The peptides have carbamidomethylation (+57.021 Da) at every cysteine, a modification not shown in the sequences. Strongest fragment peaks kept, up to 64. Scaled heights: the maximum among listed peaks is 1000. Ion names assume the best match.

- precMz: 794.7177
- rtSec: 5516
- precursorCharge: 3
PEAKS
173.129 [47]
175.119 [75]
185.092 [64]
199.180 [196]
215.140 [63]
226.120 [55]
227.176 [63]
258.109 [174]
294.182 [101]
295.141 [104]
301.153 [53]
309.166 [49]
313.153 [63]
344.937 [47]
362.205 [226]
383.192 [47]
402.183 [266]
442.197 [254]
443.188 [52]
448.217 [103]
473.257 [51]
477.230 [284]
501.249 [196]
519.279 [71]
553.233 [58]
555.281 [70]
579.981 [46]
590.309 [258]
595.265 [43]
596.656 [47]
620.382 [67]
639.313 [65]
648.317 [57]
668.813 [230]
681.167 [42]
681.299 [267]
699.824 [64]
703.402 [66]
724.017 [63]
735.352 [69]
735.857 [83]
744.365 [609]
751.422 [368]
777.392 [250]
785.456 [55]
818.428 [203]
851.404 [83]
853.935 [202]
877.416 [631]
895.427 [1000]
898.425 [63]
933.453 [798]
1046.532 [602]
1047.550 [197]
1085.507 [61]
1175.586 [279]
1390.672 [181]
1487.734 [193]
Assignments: y3 (362.205), y4 (477.230), y5 (590.309), y6 (703.402), y7 (818.428), y8 (933.453), y9 (1046.532), y10 (1175.586), y12 (1390.672), y13 (1487.734), y13^2+ (744.365), b5 (553.233), b6 (681.299), b8 (895.427), b8^2+ (448.217), b12^2+ (668.813), y13-H2O^2+ (735.352), y13-NH3^2+ (735.857), b8-H2O (877.416), int. PS (185.092), int. LI-CO (199.180), int. LT (215.140), int. LI (227.176), int. QE (258.109), int. PSQ-H2O (295.141), int. PSQ (313.153), int. PSQE (442.197), int. PSQEL (555.281)
Matches:
1. DATHQQLTPSQELDDLIDSQK (99%)
Modified residues: none; Molecular formula: C99H160N28O40; Intensity explained: 71%; Backbone bonds with an ion: 12 of 20; Protein: Zinc finger protein 281 (ZNF281, Q9Y2X9); Position in protein: 753-773; Neutral mass: 2381.131 Da

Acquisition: Taxonomy: Homo sapiens. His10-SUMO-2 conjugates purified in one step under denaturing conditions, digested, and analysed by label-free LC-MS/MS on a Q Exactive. The sample: strain: U2OS; treatment: hydroxyurea; time: 2 h; extract: His10-SUMO-2 conjugate purification (denaturing). Fragmentation = HCD.